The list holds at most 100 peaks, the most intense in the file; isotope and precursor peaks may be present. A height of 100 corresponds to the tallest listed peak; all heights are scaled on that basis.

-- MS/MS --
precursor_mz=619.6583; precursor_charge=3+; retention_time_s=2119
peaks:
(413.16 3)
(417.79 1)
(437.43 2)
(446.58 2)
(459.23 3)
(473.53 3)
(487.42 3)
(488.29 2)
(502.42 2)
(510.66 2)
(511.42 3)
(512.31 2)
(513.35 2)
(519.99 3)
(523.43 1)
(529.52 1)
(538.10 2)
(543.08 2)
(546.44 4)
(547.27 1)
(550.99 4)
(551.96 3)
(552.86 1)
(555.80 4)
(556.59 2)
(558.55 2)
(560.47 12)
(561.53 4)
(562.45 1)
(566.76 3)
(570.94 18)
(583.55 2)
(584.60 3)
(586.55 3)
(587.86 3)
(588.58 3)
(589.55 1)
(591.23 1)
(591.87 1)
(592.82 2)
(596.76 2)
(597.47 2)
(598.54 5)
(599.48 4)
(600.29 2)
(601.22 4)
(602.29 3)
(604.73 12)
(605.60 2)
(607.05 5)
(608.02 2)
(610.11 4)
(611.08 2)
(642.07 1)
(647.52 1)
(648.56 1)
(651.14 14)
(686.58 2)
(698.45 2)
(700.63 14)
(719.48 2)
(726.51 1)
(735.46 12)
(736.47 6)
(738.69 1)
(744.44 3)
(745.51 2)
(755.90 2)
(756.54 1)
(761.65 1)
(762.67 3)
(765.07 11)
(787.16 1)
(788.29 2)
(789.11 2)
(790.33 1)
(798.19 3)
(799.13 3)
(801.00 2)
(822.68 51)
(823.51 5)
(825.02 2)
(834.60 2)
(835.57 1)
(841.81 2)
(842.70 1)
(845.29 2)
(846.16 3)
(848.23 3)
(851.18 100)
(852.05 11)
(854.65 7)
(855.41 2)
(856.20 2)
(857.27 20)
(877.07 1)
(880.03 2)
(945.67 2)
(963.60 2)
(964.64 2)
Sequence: [+57.0215]-VGDEVEIIGLQEENKK
Est. probability: 0.80
Neutral mass: 1855.953 Da
Peaks accounted for: 651.14 -> y11++, 700.63 -> y12++, 765.07 -> y13++, 822.68 -> y14++, 851.18 -> y15++

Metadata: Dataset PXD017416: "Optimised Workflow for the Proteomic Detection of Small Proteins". The biological material was derived from Bacillus subtilis subsp. subtilis str. 168. Conditions of this sample: strain: 168 trp+; material: cells (intracellular proteins); extract: Lys-C digest; method: LTQ Orbitrap Elite, CID. Fragmentation technique: CID. Low-resolution MS/MS; allow 0.5 m/z on fragment masses.